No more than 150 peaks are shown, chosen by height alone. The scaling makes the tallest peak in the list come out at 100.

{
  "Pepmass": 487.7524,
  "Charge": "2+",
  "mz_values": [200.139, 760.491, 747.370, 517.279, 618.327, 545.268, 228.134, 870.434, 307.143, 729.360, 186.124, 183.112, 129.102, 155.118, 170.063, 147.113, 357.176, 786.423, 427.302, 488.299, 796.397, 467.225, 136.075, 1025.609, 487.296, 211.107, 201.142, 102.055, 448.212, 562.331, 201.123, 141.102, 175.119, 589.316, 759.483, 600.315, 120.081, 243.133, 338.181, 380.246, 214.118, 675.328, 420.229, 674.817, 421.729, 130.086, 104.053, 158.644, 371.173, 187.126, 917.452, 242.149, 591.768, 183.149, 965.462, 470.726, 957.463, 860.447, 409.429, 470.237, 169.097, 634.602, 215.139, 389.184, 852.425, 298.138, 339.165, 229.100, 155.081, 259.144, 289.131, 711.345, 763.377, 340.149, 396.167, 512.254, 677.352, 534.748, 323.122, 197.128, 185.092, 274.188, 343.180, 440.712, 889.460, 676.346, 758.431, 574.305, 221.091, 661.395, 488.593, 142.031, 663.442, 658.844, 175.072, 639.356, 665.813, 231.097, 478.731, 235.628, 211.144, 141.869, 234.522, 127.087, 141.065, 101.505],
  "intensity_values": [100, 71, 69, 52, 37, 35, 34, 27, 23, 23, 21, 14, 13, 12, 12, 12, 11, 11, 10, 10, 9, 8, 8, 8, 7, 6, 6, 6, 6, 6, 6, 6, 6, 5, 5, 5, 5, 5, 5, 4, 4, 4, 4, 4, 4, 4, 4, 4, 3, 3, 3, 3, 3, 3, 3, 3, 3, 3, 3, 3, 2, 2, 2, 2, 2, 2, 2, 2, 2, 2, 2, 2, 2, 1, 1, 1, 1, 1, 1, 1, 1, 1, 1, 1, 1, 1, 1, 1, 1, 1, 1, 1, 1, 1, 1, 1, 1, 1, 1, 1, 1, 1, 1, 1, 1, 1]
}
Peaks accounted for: 102.06 is imm. E, 129.10 is y(1)-18, 130.09 is y(1)-17, 147.11 is y(1), 183.15 is int PL-28, 200.14 is a(2), 201.14 is a(2) iso1, 211.11 is b(2)-17, 211.14 is int PL, 215.14 is int LE-28, 228.13 is b(2), 231.10 is int ET, 243.13 is int LE, 259.14 is y(4)^2, 289.13 is y(2)-18, 307.14 is y(2), 339.17 is b(3)-18, 340.15 is b(3)-17, 357.18 is b(3), 371.17 is int PLC(+57.02), 420.23 is y(3), 421.73 is y(7)-18^2, 517.28 is y(4), 600.32 is y(5)-18, 618.33 is y(5), 729.36 is y(6)-18, 747.37 is y(6), 860.45 is y(7)
Match: NLETPLC(+57.02)K - 0.99
Mods: carbamidomethylation on C7; Formula: C41H71N11O14S; Calculated monoisotopic mass: 973.4903 Da; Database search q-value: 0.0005; Protein: Adenylate kinase 2, mitochondrial (AK2, P54819); Location: 86-93; Taxon: Homo sapiens

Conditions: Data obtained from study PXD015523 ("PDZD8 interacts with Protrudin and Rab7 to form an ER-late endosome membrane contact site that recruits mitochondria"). The sample was prepared from Homo sapiens. DSP-crosslinked HCT116 lysates; antibody pull-down on protein G magnetic beads, on-column trypsin digestion, C18 StageTips; 50 cm PepMap column, 140 min gradient, Q Exactive Plus, data-dependent top-10 HCD; MaxQuant/Andromeda peak lists. Experimental condition: strain: HCT116; material: cells; treatment: DSP crosslinking; extract: immunoprecipitation, on-bead tryptic digest. The protein sample was treated with trypsin for digestion. The instrument in this experiment was Q Exactive Plus. Multiply charged fragments may be listed at their singly charged m/z, since the data were charge-deconvoluted.